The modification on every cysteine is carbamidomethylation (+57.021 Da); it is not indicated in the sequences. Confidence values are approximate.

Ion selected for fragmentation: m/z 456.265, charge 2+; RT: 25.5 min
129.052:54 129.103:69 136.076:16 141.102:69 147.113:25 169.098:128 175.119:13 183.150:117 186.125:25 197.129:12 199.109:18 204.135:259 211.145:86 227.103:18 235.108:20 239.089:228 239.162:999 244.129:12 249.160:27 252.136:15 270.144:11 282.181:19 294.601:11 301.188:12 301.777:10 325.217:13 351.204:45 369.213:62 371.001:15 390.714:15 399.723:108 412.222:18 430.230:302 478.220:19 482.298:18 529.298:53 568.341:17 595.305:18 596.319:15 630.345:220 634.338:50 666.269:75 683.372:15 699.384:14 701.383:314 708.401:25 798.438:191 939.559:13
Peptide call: IPATVPEGK
Certainty: near certain
Mods: none
Share of listed intensity explained: 57%
Cleavages seen: 7 of 8
Source protein: Beta,beta-carotene 15,15'-dioxygenase (BCO1, Q9HAY6)
Residues whose order the peaks leave open: P6-E7
Fragment ions: {"y1-H2O": 129.103, "int(PA-CO)": 141.102, "y1": 147.113, "int(PA)": 169.098, "a2": 183.150, "y2-H2O": 186.125, "int(VP)": 197.129, "int(PE-CO)": 199.109, "y2": 204.135, "b2": 211.145, "int(PE)": 227.103, "int(PAT-H2O)": 252.136, "int(PAT)": 270.144, "b3": 282.181, "int(PATV)": 369.213, "y8-H2O(2+)": 390.714, "y8(2+)": 399.723, "y4-H2O": 412.222, "y4": 430.230, "b5": 482.298, "y5": 529.298, "int(PATVPE)": 595.305, "y6": 630.345, "y7-H2O": 683.372, "y7": 701.383, "b7": 708.401, "y8": 798.438}

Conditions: Derived from Homo sapiens. Proteins were proteolysed with trypsin. Fragmentation mode: HCD.